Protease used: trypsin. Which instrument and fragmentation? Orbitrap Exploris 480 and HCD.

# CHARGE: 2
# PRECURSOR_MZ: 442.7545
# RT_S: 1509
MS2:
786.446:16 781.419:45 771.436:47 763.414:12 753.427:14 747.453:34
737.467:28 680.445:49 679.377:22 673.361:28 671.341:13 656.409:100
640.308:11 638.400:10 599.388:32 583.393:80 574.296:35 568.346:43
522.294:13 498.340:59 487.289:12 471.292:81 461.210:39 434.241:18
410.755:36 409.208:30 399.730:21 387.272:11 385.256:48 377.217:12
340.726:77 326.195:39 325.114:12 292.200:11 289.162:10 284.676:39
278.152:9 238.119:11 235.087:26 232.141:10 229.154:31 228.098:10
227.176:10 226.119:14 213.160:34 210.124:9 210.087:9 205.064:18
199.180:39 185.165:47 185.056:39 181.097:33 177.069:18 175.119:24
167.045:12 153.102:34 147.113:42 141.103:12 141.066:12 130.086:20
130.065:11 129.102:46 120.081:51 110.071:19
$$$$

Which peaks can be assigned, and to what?
175.119 is y1+ +R; 387.272 is y3+ +VI; 583.393 is y5+ +PV; 292.200 is y5++; 680.445 is y6+ +P; 340.726 is y6++; 737.467 is y7+ +G; 205.064 is b2+ +M[Oxidation]G; 141.066 is b2-CH4SO+; 238.119 is b3-CH4SO+; 177.069 is a2+; 410.755 is parent-CH4SO++; 434.241 is parent-NH3++

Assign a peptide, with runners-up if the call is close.
1) M[Oxidation]GPPVVIR, probability 0.99

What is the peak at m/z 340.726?
That peak, m/z 340.726, is y6++: the last 6 residues (PPVVIR), charge 2+.

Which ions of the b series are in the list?
b2.

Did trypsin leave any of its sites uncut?
No site was missed.

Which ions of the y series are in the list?
y1, y3, y5, y6 and y7.